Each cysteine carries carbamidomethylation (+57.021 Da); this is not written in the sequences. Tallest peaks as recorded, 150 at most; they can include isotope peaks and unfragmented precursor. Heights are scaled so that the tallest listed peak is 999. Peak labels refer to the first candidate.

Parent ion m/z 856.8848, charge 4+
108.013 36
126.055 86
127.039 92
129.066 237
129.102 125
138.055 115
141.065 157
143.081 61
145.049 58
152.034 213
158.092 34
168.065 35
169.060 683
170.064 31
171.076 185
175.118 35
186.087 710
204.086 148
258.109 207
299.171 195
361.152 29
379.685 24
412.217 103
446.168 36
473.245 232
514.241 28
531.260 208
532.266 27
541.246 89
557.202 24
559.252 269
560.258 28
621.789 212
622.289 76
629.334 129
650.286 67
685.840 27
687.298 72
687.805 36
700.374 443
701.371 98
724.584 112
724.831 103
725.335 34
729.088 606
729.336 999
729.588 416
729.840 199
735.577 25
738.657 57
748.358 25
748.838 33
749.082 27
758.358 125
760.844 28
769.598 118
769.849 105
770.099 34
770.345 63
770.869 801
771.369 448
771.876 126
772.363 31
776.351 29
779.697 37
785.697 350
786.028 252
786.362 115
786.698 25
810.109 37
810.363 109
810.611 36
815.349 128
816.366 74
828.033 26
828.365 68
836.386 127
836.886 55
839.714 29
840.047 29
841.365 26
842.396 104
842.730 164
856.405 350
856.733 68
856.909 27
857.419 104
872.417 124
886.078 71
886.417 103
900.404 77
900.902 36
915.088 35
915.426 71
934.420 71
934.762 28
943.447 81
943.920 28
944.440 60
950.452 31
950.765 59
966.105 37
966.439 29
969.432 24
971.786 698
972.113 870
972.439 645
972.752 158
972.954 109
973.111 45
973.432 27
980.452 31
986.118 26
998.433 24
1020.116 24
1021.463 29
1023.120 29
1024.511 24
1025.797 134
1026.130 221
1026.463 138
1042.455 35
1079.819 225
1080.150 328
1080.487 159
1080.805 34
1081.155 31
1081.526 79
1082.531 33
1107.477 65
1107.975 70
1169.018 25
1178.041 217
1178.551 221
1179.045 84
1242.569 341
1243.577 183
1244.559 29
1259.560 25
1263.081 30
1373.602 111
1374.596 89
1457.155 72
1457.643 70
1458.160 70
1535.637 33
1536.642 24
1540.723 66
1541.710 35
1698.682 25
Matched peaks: no assignments
First choice: no peptide assigned

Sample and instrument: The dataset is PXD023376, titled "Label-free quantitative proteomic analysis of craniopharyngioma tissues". organism=Homo sapiens. Label-free proteomic comparison of the two craniopharyngioma subtypes, adamantinomatous (ACP) and papillary (PCP), using frozen tumor tissue. Six ACP and six PCP tumors were each analysed by single-run LC-MS/MS to find subtype-associated protein changes. Sample details: material: tumor tissue; clinical group: papillary craniopharyngioma. Digestion protease: trypsin. Tandem mass spectra were obtained on Q Exactive Plus by means of HCD fragmentation.